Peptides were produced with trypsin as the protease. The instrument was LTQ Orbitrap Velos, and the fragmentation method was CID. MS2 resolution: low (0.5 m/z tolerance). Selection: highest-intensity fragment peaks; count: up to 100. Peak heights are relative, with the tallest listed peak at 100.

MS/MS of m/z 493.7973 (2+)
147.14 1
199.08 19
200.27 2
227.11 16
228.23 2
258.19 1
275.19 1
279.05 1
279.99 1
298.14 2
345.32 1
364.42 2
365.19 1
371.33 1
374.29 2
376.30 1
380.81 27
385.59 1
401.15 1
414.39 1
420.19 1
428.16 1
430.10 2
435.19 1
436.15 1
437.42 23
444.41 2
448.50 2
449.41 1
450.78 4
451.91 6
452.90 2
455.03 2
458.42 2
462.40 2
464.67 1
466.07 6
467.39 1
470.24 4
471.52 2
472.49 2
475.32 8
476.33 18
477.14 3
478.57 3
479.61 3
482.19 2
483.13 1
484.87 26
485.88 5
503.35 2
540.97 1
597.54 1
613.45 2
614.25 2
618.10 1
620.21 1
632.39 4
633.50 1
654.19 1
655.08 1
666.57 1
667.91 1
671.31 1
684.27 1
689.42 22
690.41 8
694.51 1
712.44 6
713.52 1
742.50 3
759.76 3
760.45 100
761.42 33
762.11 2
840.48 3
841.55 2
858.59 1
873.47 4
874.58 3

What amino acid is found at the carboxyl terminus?
Lysine, written K.

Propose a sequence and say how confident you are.
LLAGEEVKK (prob. 99%)

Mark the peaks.
374.29: y3
503.35: y4
632.39: y5
689.42: y6
760.45: y7
380.81: y7++
873.47: y8
437.42: y8++
227.11: b2
298.14: b3
712.44: b7
840.48: b8
742.50: y7-H2O
199.08: a2
484.87: precursor-H2O++
633.50: y5 isotope
690.41: y6 isotope
713.52: b7 isotope
761.42: y7 isotope
841.55: b8 isotope
874.58: y8 isotope

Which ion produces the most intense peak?
m/z 760.45 is identified as y7, representing the last 7 residues (AGEEVKK), charge 1+.

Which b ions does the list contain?
b2, b3, b7 and b8.

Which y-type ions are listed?
y3, y4, y5, y6, y7 and y8.

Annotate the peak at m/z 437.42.
Identity of m/z 437.42: y8++ - the last 8 residues (LAGEEVKK), charge 2+.